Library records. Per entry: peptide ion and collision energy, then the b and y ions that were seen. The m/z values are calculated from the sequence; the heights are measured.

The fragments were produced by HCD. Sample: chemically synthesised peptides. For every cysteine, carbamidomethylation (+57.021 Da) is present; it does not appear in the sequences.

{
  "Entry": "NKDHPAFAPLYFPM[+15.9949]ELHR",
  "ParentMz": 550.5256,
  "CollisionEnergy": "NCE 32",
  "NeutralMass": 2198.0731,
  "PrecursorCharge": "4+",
  "msms": [[175.119, 216, "y1+"], [296.646, 39, "b5++"], [312.178, 71, "y2+"], [332.164, 119, "b6++"], [351.174, 23, "y5++"], [358.172, 35, "b3+"], [399.700, 1000, "y6++"], [405.698, 67, "b7++"], [425.262, 110, "y3+"], [440.225, 83, "y10+++"], [441.217, 305, "b8++"], [473.234, 176, "y7++"], [489.743, 337, "b9++"], [495.231, 233, "b4+"], [546.285, 765, "b10++"], [554.305, 208, "y4+"], [554.766, 80, "y8++"], [592.284, 58, "b5+"], [611.308, 45, "y9++"], [627.817, 339, "b11++"], [659.834, 150, "y10++"], [663.321, 67, "b6+"], [695.353, 34, "y11++"], [701.340, 202, "y5+"], [701.351, 202, "b12++"], [798.393, 861, "y6+"], [810.389, 50, "b7+"], [881.426, 261, "b8+"], [945.461, 117, "y7+"], [1091.563, 146, "b10+"], [1108.524, 70, "y8+"], [1254.627, 27, "b11+"]]
}

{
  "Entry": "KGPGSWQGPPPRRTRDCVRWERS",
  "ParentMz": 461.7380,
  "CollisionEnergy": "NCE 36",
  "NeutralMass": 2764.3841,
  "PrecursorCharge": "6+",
  "msms": [[106.050, 534, "y1+"], [186.124, 180, "b2+"], [214.119, 18, "b5++"], [262.151, 174, "y2+"], [283.176, 75, "b3+"], [307.158, 168, "b6++"], [340.198, 314, "b4+"], [399.698, 117, "b8++"], [416.725, 34, "y6++"], [427.230, 811, "b5+"], [448.225, 85, "b9++"], [496.751, 1000, "b10++"], [507.588, 45, "y11+++"], [545.277, 59, "b11++"], [554.254, 149, "y8++"], [577.273, 288, "y4+"], [613.309, 479, "b6+"], [623.328, 84, "b12++"], [624.324, 97, "y14+++"], [645.324, 68, "b17+++"]]
}

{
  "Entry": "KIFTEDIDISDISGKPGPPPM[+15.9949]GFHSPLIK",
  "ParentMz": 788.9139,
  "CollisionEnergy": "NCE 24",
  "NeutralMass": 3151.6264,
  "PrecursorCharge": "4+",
  "msms": [[147.113, 143, "y1+"], [242.186, 113, "b2+"], [260.197, 35, "y2+"], [347.716, 26, "y6++"], [389.255, 67, "b3+"], [470.334, 48, "y4+"], [481.745, 67, "b8++"], [490.302, 39, "b4+"], [497.599, 45, "y14+++"], [538.287, 55, "b9++"], [557.366, 58, "y5+"], [559.304, 31, "y16+++"], [571.805, 18, "y10++"], [581.803, 67, "b10++"], [588.315, 68, "y17+++"], [619.345, 68, "b5+"], [620.331, 76, "y11++"], [626.010, 147, "y18+++"], [639.317, 113, "b11++"], [664.352, 35, "y19+++"], [668.858, 128, "y12++"], [693.363, 92, "y20+++"], [694.425, 80, "y6+"], [695.859, 71, "b12++"], [697.368, 28, "y13++"], [731.057, 53, "y21+++"], [734.372, 122, "b6+"], [739.375, 99, "b13++"], [745.895, 1000, "y14++"], [752.380, 48, "b21+++"], [769.400, 60, "y22+++"], [771.387, 105, "b22+++"], [809.942, 56, "y15++"], [820.410, 33, "b23+++"], [831.933, 64, "b15++"], [838.453, 188, "y16++"], [845.437, 55, "y24+++"], [847.456, 102, "b7+"], [866.097, 277, "b24+++"], [880.459, 30, "b16++"], [881.969, 426, "y17++"], [888.451, 35, "y25+++"], [898.515, 57, "y8+"], [908.970, 60, "b17++"], [922.134, 29, "y26+++"], [938.511, 161, "y18++"], [962.483, 367, "b8+"], [965.153, 52, "b27+++"], [971.156, 112, "y27+++"], [996.025, 155, "y19++"], [1002.848, 59, "b28+++"], [1039.541, 191, "y20++"], [1075.567, 117, "b9+"], [1142.603, 63, "y10+"], [1153.596, 54, "y22++"], [1162.599, 38, "b10+"], [1277.626, 223, "b11+"], [1477.742, 36, "b13+"], [1490.782, 38, "y14+"], [1534.764, 28, "b14+"]]
}

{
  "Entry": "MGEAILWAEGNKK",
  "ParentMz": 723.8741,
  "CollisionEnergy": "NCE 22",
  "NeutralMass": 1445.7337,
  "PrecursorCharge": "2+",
  "msms": [[147.113, 112, "y1+"], [189.069, 53, "b2+"], [275.208, 51, "y2+"], [318.112, 203, "b3+"], [389.149, 431, "b4+"], [389.251, 49, "y3+"], [446.272, 191, "y4+"], [473.261, 25, "y8++"], [502.233, 448, "b5+"], [529.803, 41, "y9++"], [565.322, 238, "y10++"], [575.315, 182, "y5+"], [615.317, 345, "b6+"], [629.843, 161, "y11++"], [646.352, 537, "y6+"], [658.354, 199, "y12++"], [801.396, 161, "b7+"], [832.431, 944, "y7+"], [872.433, 72, "b8+"], [945.515, 1000, "y8+"], [1001.476, 100, "b9+"], [1058.599, 258, "y9+"], [1129.636, 109, "y10+"], [1300.635, 70, "b12+"], [1315.700, 36, "y12+"]]
}

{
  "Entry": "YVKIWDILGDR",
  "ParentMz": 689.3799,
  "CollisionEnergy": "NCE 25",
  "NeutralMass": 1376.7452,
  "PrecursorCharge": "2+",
  "msms": [[175.119, 67, "y1+"], [263.139, 118, "b2+"], [290.146, 10, "y2+"], [347.167, 79, "y3+"], [391.234, 162, "b3+"], [437.725, 3, "y7++"], [460.251, 63, "y4+"], [504.318, 382, "b4+"], [558.314, 1000, "y9++"], [573.336, 161, "y5+"], [607.848, 106, "y10++"], [688.362, 201, "y6+"], [690.397, 82, "b5+"], [805.424, 79, "b6+"], [874.442, 696, "y7+"], [918.508, 25, "b7+"], [987.526, 449, "y8+"], [1031.592, 27, "b8+"], [1088.614, 4, "b9+"], [1115.621, 188, "y9+"], [1203.641, 29, "b10+"], [1214.689, 3, "y10+"]]
}

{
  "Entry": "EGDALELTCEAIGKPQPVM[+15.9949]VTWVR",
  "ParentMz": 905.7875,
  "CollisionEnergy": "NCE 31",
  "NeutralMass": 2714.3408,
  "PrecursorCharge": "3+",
  "msms": [[175.119, 193, "y1+"], [187.071, 85, "b2+"], [274.187, 42, "y2+"], [302.098, 319, "b3+"], [373.135, 270, "b4+"], [460.267, 64, "y3+"], [486.219, 195, "b5+"], [502.273, 94, "y8++"], [561.314, 122, "y4+"], [614.829, 201, "y10++"], [615.262, 138, "b6+"], [660.383, 79, "y5+"], [678.876, 144, "y11++"], [707.387, 186, "y12++"], [728.346, 50, "b7+"], [763.929, 105, "y13++"], [807.418, 100, "y6+"], [829.394, 27, "b8+"], [863.969, 86, "y15++"], [943.984, 137, "y16++"], [994.508, 307, "y17++"], [1003.539, 389, "y8+"], [1051.050, 211, "y18++"], [1115.572, 242, "y19++"], [1131.598, 51, "y9+"], [1172.114, 99, "y20++"], [1189.504, 29, "b11+"], [1228.651, 1000, "y10+"], [1356.746, 35, "y11+"], [1413.767, 207, "y12+"], [1526.851, 33, "y13+"], [1726.931, 26, "y15+"]]
}

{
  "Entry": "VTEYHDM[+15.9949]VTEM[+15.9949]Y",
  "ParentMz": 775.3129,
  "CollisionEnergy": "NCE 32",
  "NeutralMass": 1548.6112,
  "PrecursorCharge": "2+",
  "msms": [[182.081, 223, "y1+"], [201.123, 259, "b2+"], [329.117, 917, "y2+"], [330.166, 96, "b3+"], [446.679, 111, "b7++"], [458.159, 60, "y3+"], [493.229, 31, "b4+"], [496.213, 47, "b8++"], [546.737, 146, "b9++"], [559.207, 57, "y4+"], [611.258, 68, "b10++"], [630.288, 271, "b5+"], [684.776, 26, "b11++"], [745.315, 650, "b6+"], [892.351, 1000, "b7+"], [991.419, 542, "b8+"], [1092.467, 270, "b9+"], [1220.460, 24, "y9+"], [1221.509, 359, "b10+"], [1368.545, 32, "b11+"]]
}

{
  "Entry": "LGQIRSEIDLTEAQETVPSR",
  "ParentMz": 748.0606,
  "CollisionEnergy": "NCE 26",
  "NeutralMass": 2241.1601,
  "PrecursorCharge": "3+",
  "msms": [[171.113, 14, "b2+"], [175.119, 49, "y1+"], [180.106, 8, "y3++"], [262.151, 20, "y2+"], [299.171, 45, "b3+"], [359.204, 1000, "y3+"], [408.714, 60, "y7++"], [444.233, 20, "y8++"], [449.261, 11, "b8++"], [458.272, 227, "y4+"], [506.775, 199, "b9++"], [559.320, 473, "y5+"], [563.317, 106, "b10++"], [568.357, 16, "b5+"], [613.841, 167, "b11++"], [678.362, 164, "b12++"], [688.362, 471, "y6+"], [713.880, 126, "b13++"], [777.910, 94, "b14++"], [784.431, 102, "b7+"], [816.421, 460, "y7+"], [842.431, 132, "b15++"], [887.458, 367, "y8+"], [892.955, 64, "b16++"], [897.515, 124, "b8+"], [1012.542, 255, "b9+"], [1016.501, 188, "y9+"], [1117.548, 95, "y10+"], [1125.626, 213, "b10+"], [1226.674, 114, "b11+"], [1355.717, 101, "b12+"], [1426.754, 92, "b13+"]]
}

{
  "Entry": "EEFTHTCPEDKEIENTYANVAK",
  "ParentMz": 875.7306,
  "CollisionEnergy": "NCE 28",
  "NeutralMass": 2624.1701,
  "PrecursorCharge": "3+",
  "msms": [[147.113, 363, "y1+"], [218.150, 518, "y2+"], [259.092, 393, "b2+"], [431.261, 114, "y4+"], [502.298, 359, "y5+"], [644.267, 194, "b5+"], [665.362, 336, "y6+"], [690.362, 148, "y12++"], [745.315, 188, "b6+"], [747.875, 346, "y13++"], [752.306, 738, "b12++"], [766.409, 177, "y7+"], [808.849, 138, "b13++"], [860.923, 403, "y15++"], [880.452, 645, "y8+"], [905.346, 343, "b7+"], [991.462, 623, "y17++"], [1009.495, 1000, "y9+"], [1059.992, 580, "y18++"], [1122.579, 731, "y10+"], [1131.441, 396, "b9+"], [1154.987, 198, "b19++"], [1246.468, 423, "b10+"], [1251.622, 419, "y11+"]]
}